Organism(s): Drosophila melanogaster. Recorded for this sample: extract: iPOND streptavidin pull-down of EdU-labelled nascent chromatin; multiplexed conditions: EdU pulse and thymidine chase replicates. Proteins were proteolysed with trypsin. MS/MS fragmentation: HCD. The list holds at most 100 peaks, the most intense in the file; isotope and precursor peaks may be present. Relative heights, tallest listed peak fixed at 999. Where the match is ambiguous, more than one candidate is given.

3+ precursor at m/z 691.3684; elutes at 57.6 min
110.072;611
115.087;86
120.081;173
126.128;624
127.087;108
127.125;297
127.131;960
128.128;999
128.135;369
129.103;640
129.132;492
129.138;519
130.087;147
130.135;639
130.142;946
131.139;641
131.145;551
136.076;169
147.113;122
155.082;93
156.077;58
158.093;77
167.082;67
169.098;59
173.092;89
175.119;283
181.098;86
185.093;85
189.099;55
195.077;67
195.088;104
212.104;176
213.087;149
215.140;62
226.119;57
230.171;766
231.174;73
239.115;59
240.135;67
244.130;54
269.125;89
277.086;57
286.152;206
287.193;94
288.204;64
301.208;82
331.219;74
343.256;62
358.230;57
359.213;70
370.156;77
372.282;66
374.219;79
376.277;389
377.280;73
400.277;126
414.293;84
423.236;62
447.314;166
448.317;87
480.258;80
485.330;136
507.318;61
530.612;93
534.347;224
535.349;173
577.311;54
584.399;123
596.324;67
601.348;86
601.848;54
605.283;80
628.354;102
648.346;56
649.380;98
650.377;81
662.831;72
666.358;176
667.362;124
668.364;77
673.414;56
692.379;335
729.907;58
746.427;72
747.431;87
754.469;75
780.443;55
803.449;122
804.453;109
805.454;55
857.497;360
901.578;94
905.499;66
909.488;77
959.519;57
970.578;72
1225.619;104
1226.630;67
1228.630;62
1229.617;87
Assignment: TAIHTAAIEM(ox)LTGPDSAK(tmt) - 0.99
Modified residues: oxidation on M10 and a TMT 6/10/11-plex tag on K18 | Elemental formula: C86[13C]4H151N22[15N]O30S | Calculated mass: 2071.0822 Da | Precursor error: +0.5 ppm | Explained intensity: 60% | Taxon: Drosophila melanogaster | Measured neutral mass: 2071.083 Da
Ions assigned:
ion	m/z
imm H	110.072
tag reporter	126.128
tag reporter	127.125
tag reporter	127.131
tag reporter	128.128
tag reporter	128.135
tag reporter	129.132
tag reporter	129.138
tag reporter	130.135
tag reporter	130.142
tag reporter	131.139
tag reporter	131.145
b_2-H2O	155.082
b_2	173.092
internal TAA-H2O	226.119
tag ion	230.171
tag ion isotope	231.174
internal TAA	244.130
y_1	376.277
y_1 isotope	377.280
b_4	423.236
y_2	447.314
y_2 isotope	448.317
y_3	534.347
b_6-H2O	577.311
b_7-H2O	648.346
y_4	649.380
b_7	666.358
b_7 isotope	667.362
b_7 2nd isotope	668.364
y_5	746.427
y_6	803.449
y_6 isotope	804.453
y_6 2nd isotope	805.454